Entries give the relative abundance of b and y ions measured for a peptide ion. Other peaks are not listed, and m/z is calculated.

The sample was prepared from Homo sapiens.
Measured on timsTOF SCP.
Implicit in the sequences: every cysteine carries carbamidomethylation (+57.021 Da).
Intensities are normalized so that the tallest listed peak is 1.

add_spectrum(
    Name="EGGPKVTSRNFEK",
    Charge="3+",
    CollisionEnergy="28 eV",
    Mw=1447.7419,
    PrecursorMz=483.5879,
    moz=np.array([276.155, 423.224, 441.227, 456.749, 490.762, 513.770, 554.809, 568.309, 587.304, 603.336, 631.846, 651.826, 660.357, 693.368, 756.389, 881.448, 980.516]),
    rel_int=np.array([0.45, 0.52, 0.74, 1.00, 0.88, 0.57, 0.61, 0.72, 0.62, 0.80, 0.87, 0.74, 0.78, 0.34, 0.55, 0.74, 0.48]),
    annotation=["y2", "y3", "y7^2+", "b9^2+", "y8^2+", "b10^2+", "y9^2+", "b6", "b11^2+", "y10^2+", "y11^2+", "b12^2+", "y12^2+", "y5", "b8", "y7", "y8"]
)

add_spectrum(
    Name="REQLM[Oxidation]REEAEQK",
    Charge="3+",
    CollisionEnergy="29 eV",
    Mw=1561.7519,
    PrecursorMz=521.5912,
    moz=np.array([275.171, 404.214, 414.210, 475.251, 544.761, 580.280, 639.311, 644.801, 708.830]),
    rel_int=np.array([0.15, 0.34, 0.25, 0.22, 0.24, 0.34, 0.03, 1.00, 0.24]),
    annotation=["y2", "y3", "b3", "y4", "b8^2+", "b9^2+", "y10^2+", "b10^2+", "b11^2+"]
)

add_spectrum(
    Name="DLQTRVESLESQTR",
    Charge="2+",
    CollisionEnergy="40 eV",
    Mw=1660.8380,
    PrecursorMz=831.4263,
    moz=np.array([458.225, 491.257, 614.326, 820.416, 929.469, 949.458, 1171.595]),
    rel_int=np.array([0.88, 0.83, 0.60, 0.68, 0.52, 0.19, 1.00]),
    annotation=["b4", "y4", "b5", "y7", "b8", "y8", "b10"]
)

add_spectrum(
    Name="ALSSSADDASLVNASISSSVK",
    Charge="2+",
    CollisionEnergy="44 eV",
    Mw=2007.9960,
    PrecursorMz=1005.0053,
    moz=np.array([420.245, 446.225, 507.277, 517.262, 620.361, 632.289, 707.393, 747.316, 778.430, 818.353, 892.473, 905.385, 991.542, 1018.469, 1104.626, 1117.537, 1191.658, 1377.722, 1389.649]),
    rel_int=np.array([0.70, 0.56, 0.20, 0.43, 0.77, 0.73, 1.00, 0.57, 0.52, 0.94, 0.48, 0.73, 0.31, 0.71, 0.07, 0.44, 0.31, 0.76, 0.15]),
    annotation=["y4", "b5", "y5", "b6", "y6", "b7", "y7", "b8", "y8", "b9", "y9", "b10", "y10", "b11", "y11", "b12", "y12", "y14", "b15"]
)

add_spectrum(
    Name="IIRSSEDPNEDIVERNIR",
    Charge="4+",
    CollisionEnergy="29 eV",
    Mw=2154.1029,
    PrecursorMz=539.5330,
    moz=np.array([343.695, 383.277, 393.733, 401.209, 449.735, 450.275, 470.309, 506.757, 507.788, 557.341, 558.347, 572.309, 629.331, 677.857, 686.383, 687.390, 735.371, 786.458, 801.410, 1012.506, 1014.569]),
    rel_int=np.array([0.46, 0.39, 0.69, 0.47, 0.40, 0.53, 0.25, 0.49, 0.49, 0.43, 0.40, 1.00, 0.51, 0.77, 0.38, 0.32, 0.29, 0.27, 0.80, 0.26, 0.23]),
    annotation=["b6^2+", "b3", "y6^2+", "b7^2+", "b8^2+", "y7^2+", "b4", "b9^2+", "y8^2+", "b5", "y4", "y9^2+", "y10^2+", "y11^2+", "b6", "y5", "y12^2+", "y6", "b7", "b9", "y8"]
)

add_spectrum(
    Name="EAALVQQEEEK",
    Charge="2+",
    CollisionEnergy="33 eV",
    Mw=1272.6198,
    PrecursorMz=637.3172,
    moz=np.array([201.087, 272.124, 385.208, 484.277, 534.241, 662.299, 790.358, 889.426, 1002.510]),
    rel_int=np.array([0.45, 1.00, 0.46, 0.06, 0.39, 0.50, 0.90, 0.29, 0.45]),
    annotation=["b2", "b3", "b4", "b5", "y4", "y5", "y6", "y7", "y8"]
)

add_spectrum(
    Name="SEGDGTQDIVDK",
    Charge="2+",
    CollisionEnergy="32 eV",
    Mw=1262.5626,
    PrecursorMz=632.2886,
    moz=np.array([217.082, 262.140, 274.103, 361.208, 389.130, 446.152, 474.292, 547.199, 589.319, 675.258, 717.378, 790.285, 818.425, 875.447, 903.369, 990.474, 1002.437, 1047.495, 1117.464]),
    rel_int=np.array([0.62, 0.63, 0.51, 1.00, 0.45, 0.63, 0.36, 0.42, 0.80, 0.28, 0.59, 0.46, 0.40, 0.73, 0.18, 0.30, 0.33, 0.51, 0.37]),
    annotation=["b2", "y2", "b3", "y3", "b4", "b5", "y4", "b6", "y5", "b7", "y6", "b8", "y7", "y8", "b9", "y9", "b10", "y10", "b11"]
)

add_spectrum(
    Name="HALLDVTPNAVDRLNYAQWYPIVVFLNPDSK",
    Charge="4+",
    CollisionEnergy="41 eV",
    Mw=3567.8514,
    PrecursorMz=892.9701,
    moz=np.array([322.187, 375.711, 435.271, 446.225, 460.248, 516.777, 560.267, 614.850, 649.367, 673.352, 750.414, 815.439, 820.420, 888.970, 896.971, 919.488, 932.489, 996.518, 1018.557, 1089.558, 1131.616, 1131.641, 1171.090, 1228.694, 1325.693, 1361.703]),
    rel_int=np.array([0.60, 0.68, 0.24, 0.58, 0.79, 0.63, 0.66, 1.00, 0.26, 0.06, 0.49, 0.71, 0.56, 0.88, 0.43, 0.48, 0.87, 0.61, 0.43, 0.47, 0.33, 0.40, 0.68, 0.29, 0.51, 0.06]),
    annotation=["b3", "b7^2+", "b4", "y4", "y8^2+", "b10^2+", "y5", "y11^2+", "b6", "y6", "b7", "b15^2+", "y7", "y15^2+", "b16^2+", "y8", "b17^2+", "b18^2+", "y9", "b19^2+", "b11", "y10", "b20^2+", "y11", "b23^2+", "y23^2+"]
)